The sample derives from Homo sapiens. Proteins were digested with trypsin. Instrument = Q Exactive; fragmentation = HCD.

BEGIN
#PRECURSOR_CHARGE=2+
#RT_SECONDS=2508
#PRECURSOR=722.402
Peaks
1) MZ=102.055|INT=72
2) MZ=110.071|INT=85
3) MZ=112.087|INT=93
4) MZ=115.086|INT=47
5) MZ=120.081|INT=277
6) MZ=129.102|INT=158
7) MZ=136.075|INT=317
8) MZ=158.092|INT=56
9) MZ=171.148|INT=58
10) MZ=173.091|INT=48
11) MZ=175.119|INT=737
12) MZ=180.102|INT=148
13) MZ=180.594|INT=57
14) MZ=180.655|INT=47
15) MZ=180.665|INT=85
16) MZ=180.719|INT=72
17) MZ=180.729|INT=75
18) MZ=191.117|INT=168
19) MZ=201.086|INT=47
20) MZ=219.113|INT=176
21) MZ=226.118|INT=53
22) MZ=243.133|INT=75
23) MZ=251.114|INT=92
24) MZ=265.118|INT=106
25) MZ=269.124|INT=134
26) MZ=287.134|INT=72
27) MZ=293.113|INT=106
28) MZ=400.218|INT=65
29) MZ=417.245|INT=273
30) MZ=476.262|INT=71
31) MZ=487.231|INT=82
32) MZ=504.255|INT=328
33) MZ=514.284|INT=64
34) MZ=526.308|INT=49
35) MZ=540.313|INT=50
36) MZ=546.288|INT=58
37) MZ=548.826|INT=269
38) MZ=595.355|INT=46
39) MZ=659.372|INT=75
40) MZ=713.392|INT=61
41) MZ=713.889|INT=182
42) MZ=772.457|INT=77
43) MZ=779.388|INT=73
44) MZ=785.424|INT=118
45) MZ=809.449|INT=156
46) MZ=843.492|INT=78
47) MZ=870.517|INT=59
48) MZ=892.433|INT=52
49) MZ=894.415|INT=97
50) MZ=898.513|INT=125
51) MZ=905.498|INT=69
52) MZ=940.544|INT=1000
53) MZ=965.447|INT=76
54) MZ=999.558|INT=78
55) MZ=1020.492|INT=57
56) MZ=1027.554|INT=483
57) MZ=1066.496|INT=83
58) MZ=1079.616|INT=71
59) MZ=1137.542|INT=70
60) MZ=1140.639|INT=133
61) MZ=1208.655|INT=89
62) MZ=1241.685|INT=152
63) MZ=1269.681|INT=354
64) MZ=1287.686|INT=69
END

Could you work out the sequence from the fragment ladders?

The precursor ion (m/z 722.402, charge 2+) has a neutral mass of 1442.789 Da.

y ladder from the C-terminus, baseline water + proton = 19.018:
y1 175.119: +156.101 = R
y3 417.245: +242.126 = a gap, perhaps E + L/I, or K + N
y4 546.288: +129.043 = E
y5 659.372: +113.084 = L/I
y6 772.457: +113.085 = L/I
y7 843.492: +71.035 = A
y8 940.544: +97.052 = P
Remaining mass between the last y ion and MH+: 503.25 = unidentified residues

We read the b series from the N-terminus, starting from a proton (1.007):
b2 219.113: +218.106 = a gap, perhaps A + F
b4 504.255: +285.142 = a gap, perhaps E + R, or V + W
b ion 785.424: +281.169 = unidentified residues
b ion 898.513: +113.089 = L/I
b ion 1027.554: +129.041 = E
b ion 1140.639: +113.085 = L/I
b ion 1269.681: +129.042 = E
Subtract the last b ion from the whole peptide (MH+, less water): 156.11 = R

These steps get as far as <218.106><285.142>PALLELER, leaving the gaps open. Leu and Ile weigh the same, so both are written L.

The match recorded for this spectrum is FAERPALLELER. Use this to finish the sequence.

218.106: FA, 218.106 by calculation
285.142: ER, 285.144 by calculation
Total: 1442.788 Da calculated, 1442.789 Da from the precursor.

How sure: 0.99
Matched peaks: y1 = 175.119, y3 = 417.245, y4 = 546.288, y5 = 659.372, y6 = 772.457, y7 = 843.492, y8 = 940.544, y9^2 = 548.826, b2 = 219.113, b4 = 504.255, b7 = 785.424, b8 = 898.513, b9 = 1027.554, b9^2 = 514.284, b10 = 1140.639, b11 = 1269.681, y1-NH3 = 158.092, y2-NH3 = 287.134, y3-NH3 = 400.218, y9-NH3 = 1079.616, y9-NH3^2 = 540.313, y10-NH3 = 1208.655, b4-NH3 = 487.231, a2 = 191.117, a4 = 476.262, a8 = 870.517, a9 = 999.558, a11 = 1241.685, precursor-H2O^2 = 713.392, precursor-NH3^2 = 713.889, int. AE-CO = 173.091, int. AE = 201.086, int. LE = 243.133, imm E = 102.055, imm R-NH3 = 112.087, imm F = 120.081
Likely also present: LM(+15.99)ATLFSSYATADTGDSGKSK, 3+, precursor 723.01. Ions: y8 = 779.388, y9 = 894.415, y10 = 965.447, y11 = 1066.496, y12 = 1137.542